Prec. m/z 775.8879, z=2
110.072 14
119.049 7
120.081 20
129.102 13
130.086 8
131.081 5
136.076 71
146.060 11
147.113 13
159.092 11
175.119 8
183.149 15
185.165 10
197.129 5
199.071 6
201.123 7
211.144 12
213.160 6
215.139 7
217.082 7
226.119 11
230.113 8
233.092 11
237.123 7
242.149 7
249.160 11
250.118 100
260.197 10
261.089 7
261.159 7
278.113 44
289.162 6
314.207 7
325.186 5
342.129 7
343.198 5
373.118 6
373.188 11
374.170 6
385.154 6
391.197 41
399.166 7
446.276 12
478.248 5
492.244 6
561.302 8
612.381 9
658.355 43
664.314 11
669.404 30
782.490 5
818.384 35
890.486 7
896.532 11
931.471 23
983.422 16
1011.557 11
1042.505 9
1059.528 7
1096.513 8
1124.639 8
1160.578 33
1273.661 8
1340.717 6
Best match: NYLTQIC[Carbamidomethyl]PDWLK
Estimated confidence: firm, 99%
Modifications: carbamidomethylation on C7; Formula: C71H107N17O20S; Calculated mass: 1549.7599 Da; Precursor mass error: +0.9 ppm; Explained intensity: 63%; Bond coverage: 10 of 11; Protein: MHC class Ia antigen (Dila-UA, M9V305); Location: 175-186
Fragment assignments:
| m/z | ion |
|---|---|
| 147.113 | y1 +K |
| 260.197 | y2 +L |
| 446.276 | y3 +W |
| 561.302 | y4 +D |
| 658.355 | y5 +P |
| 818.384 | y6 +C[Carbamidomethyl] |
| 931.471 | y7 +I |
| 1059.528 | y8 +Q |
| 1160.578 | y9 +T |
| 1273.661 | y10 +L |
| 278.113 | b2 +NY |
| 391.197 | b3 +L |
| 492.244 | b4 +T |
| 129.102 | y1-H2O |
| 130.086 | y1-NH3 |
| 1042.505 | y8-NH3 |
| 261.089 | b2-NH3 |
| 373.188 | b3-H2O |
| 374.170 | b3-NH3 |
| 250.118 | a2 |
| 197.129 | int(LT-H2O) |
| 215.139 | int(LT) |
| 230.113 | int(TQ) |
| 242.149 | int(QI) |
| 325.186 | int(LTQ-H2O) |
| 343.198 | int(LTQ) |
| 373.118 | int(C[Carbamidomethyl]PD) |
| 399.166 | int(PDW) |
| 136.076 | imm(Y) |
| 159.092 | imm(W) |

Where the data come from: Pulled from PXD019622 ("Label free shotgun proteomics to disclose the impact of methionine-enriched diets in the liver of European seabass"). Sample source (organism): Dicentrarchus labrax. Proteins were digested with trypsin. Acquisition was done on Q Exactive.